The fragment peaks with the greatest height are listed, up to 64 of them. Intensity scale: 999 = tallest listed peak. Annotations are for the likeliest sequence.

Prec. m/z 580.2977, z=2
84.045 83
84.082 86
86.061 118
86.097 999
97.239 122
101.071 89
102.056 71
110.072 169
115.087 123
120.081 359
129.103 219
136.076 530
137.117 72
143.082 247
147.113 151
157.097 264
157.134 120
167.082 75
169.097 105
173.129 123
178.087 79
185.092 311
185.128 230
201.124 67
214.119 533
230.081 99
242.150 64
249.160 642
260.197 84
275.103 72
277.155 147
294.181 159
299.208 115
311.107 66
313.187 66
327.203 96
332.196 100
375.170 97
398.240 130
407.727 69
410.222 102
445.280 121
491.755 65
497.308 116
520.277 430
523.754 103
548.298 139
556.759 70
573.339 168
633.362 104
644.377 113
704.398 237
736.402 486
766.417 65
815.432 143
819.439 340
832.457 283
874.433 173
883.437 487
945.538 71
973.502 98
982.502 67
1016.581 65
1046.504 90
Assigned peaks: 185.128 -> y1; 332.196 -> y2; 445.280 -> y3; 573.339 -> y4; 736.402 -> y5; 883.437 -> y6; 1046.504 -> y7; 523.754 -> y7++; 277.155 -> b2; 819.439 -> y6-CH4SO; 982.502 -> y7-CH4SO; 491.755 -> y7-CH4SO++; 249.160 -> a2; 548.298 -> p-CH4SO++; 84.045 -> Imm-Q-NH3; 86.097 -> Imm-L/I; 101.071 -> Imm-Q; 120.081 -> Imm-F; 136.076 -> Imm-Y
Potential peptides:
- LYM(ox)YQLFR(+10)	99%
Calculated mass: 1158.5771 Da; Error: +3.2 ppm; Backbone bonds with an ion: 7 of 7; Measured neutral mass: 1158.581 Da

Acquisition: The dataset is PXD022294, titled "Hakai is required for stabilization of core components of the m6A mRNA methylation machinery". Source species: Drosophila melanogaster. enzyme=trypsin. The peptide ions were fragmented by HCD; the mass spectrometer was Q Exactive Plus.